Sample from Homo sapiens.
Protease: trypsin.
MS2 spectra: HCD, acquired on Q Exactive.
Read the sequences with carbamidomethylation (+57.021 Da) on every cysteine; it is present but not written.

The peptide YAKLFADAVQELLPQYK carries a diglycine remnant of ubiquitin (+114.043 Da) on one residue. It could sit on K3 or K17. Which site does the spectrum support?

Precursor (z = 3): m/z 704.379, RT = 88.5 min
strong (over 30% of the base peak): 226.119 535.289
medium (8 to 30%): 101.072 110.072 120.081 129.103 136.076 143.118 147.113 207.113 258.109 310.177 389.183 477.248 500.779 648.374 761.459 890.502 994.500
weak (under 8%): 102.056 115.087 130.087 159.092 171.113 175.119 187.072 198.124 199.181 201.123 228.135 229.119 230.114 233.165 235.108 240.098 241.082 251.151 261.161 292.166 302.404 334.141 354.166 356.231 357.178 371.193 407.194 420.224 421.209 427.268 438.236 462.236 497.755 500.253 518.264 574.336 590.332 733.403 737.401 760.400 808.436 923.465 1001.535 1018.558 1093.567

Assigned site K3: YAK(+114.04)LFADAVQELLPQYK. K3 fits y2 at 310.177, y4 at 535.289 and y5 at 648.374; the alternative, K17, fails to.

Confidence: 99%
Matched peaks: y1 +K 147.113 | y2 +Y 310.177 | y3 +Q 438.236 | y4 +P 535.289 | y5 +L 648.374 | y6 +L 761.459 | y7 +E 890.502 | y8 +Q 1018.558 | b2 +YA 235.108 | b3 +K(+114.04) 477.248 | b4 +L 590.332 | b5 +F 737.401 | b6 +A 808.436 | b7 +D 923.465 | b7(2+) 462.236 | b8 +A 994.500 | b8(2+) 497.755 | b9 +V 1093.567 | y1-18 129.103 | y1-17 130.087 | y2-18 292.166 | y3-18 420.224 | y3-17 421.209 | y4-17 518.264 | y8-17 1001.535 | y8-18(2+) 500.779 | a2 207.113 | internal AV-28 143.118 | internal AV 171.113 | internal AD 187.072 | internal PQ-28 198.124 | internal PQ 226.119 | internal VQ 228.135 | internal QE-28 230.114 | internal LF-28 233.165 | internal QE-18 240.098 | internal QE 258.109 | internal LF 261.161 | internal FAD 334.141 | internal K(+114.04)L 356.231 | internal VQE 357.178 | internal QEL 371.193 | internal PQY 389.183 | internal AK(+114.04)L 427.268 | internal AK(+114.04)LF 574.336 | imm(Q) 101.072 | imm(E) 102.056 | imm(F) 120.081 | imm(Y) 136.076